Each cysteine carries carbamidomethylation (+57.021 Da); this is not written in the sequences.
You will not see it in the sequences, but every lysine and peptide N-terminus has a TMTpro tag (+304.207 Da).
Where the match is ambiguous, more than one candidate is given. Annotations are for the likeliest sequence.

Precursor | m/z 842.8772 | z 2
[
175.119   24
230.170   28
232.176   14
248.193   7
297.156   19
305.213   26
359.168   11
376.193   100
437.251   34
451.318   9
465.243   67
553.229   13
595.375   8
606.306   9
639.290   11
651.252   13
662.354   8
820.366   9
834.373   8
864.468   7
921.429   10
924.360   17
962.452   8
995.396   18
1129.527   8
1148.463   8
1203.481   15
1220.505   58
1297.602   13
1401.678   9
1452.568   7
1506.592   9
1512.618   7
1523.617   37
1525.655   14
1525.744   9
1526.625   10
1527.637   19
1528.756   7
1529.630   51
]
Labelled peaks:
mz,ion
376.193,y3
465.243,b1
1220.505,y10
437.251,a1
305.213,whole tag
175.119,y1
297.156,PQA internal
995.396,y8
924.360,y7
1203.481,y10-NH3
651.252,y5
553.229,y9-H2O++
359.168,y3-NH3
921.429,b5
834.373,parent-NH3++
662.354,a3
Interpretation: CPQACICDNSR [near certain, 99%]
Modifications: only the fixed ones
Calculated monoisotopic mass: 1683.7452 Da
Backbone bonds with an ion: 7 of 10
Protein: Chondroadherin-like protein (CHADL, Q6NUI6)
Order not shown by the fragments: P2-Q3, C7-D8, N9-S10

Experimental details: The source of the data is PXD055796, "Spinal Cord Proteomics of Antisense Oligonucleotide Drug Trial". The sample material stems from Homo sapiens. The sample: run type: fraction series; material: spinal cord tissue; extract: high-pH reversed-phase peptide fraction; fraction: 54. Digestion protease: trypsin. Mass spectrometer Orbitrap Astral, fragmentation HCD.